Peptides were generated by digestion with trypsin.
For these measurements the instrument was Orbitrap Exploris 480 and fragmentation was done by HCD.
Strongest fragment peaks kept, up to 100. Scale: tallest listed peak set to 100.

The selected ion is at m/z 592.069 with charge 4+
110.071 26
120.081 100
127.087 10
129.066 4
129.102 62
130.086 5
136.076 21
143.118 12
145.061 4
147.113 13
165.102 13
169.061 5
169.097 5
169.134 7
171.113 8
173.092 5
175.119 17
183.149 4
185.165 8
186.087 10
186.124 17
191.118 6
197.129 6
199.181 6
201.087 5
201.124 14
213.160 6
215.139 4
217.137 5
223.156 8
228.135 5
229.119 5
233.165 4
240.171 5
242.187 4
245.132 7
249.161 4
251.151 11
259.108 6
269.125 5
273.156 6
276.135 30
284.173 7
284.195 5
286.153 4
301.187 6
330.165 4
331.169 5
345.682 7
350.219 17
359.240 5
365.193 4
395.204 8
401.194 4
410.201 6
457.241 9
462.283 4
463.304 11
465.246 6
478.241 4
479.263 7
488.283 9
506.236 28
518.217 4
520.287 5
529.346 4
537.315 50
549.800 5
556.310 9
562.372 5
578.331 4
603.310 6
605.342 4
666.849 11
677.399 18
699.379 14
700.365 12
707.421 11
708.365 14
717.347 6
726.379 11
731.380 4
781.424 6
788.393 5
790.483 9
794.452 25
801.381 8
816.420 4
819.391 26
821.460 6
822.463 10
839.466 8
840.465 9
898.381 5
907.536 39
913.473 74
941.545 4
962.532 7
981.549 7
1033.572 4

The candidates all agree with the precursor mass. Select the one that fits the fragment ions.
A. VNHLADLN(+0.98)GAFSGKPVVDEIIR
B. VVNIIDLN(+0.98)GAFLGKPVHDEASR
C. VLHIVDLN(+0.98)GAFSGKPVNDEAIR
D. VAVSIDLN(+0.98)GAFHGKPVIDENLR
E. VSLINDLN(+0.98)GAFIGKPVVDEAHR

Candidate C, VLHIVDLN(+0.98)GAFSGKPVNDEAIR. How many b and y ions match? 1 for A, 1 for B, 19 for C, 2 for D and 1 for E.

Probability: 0.90
Annotated peaks: 175.12: y1, 359.24: y3, 488.28: y4, 603.31: y5, 717.35: y6, 816.42: y7, 913.47: y8, 457.24: y8²⁺, 549.80: y10²⁺, 666.85: y12²⁺, 788.39: y15²⁺, 213.16: b2, 350.22: b3, 463.30: b4, 562.37: b5, 677.40: b6, 790.48: b7, 962.53: b9, 1033.57: b10, 185.17: a2, 273.16: SGK internal, 276.14: GAF internal, 465.25: HIVD internal, 110.07: imm(H), 120.08: imm(F)